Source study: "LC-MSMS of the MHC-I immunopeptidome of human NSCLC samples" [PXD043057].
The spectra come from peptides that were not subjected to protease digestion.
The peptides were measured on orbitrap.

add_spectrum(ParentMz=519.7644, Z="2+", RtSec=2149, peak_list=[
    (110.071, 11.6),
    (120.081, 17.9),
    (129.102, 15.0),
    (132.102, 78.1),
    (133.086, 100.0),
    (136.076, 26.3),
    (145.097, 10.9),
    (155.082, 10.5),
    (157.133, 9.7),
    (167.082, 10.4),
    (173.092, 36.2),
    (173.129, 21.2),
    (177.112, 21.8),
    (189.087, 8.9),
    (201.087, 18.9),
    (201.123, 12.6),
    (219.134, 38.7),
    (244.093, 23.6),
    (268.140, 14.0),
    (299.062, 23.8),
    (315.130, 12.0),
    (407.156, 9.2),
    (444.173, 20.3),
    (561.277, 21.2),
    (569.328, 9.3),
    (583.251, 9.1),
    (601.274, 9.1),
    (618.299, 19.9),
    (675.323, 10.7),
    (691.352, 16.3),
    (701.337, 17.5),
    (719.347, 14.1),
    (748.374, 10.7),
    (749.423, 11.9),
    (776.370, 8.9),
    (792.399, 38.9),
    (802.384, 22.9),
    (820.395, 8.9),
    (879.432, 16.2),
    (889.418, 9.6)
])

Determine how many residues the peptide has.
Length: 9 residues.

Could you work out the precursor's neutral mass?
1037.514 Da = 2 × (m/z − 1.00728).

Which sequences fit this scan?
QRFEGTTSL (prob. 0.99)

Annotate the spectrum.
y(1) = 132.102; y(2) = 219.134; b(4) = 561.277; b(5) = 618.299; b(6) = 719.347; b(7) = 820.395; y(2)-18 = 201.123; b(2)-17 = 268.140; b(5)-17 = 601.274; b(6)-18 = 701.337; b(7)-18 = 802.384; b(8)-18 = 889.418; a(6) = 691.352; a(7) = 792.399; imm F = 120.081

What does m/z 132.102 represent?
The m/z 132.102 peak is y(1), meaning the last residue (L), charge 1+.

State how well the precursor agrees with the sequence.
Since the calculated m/z is 519.7644, the error works out to +0.1 ppm.

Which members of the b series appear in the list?
b4, b5, b6 and b7.

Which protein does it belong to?
Vacuolar protein sorting-associated protein 26B (VPS26B, Q4G0F5), residues 312 to 320.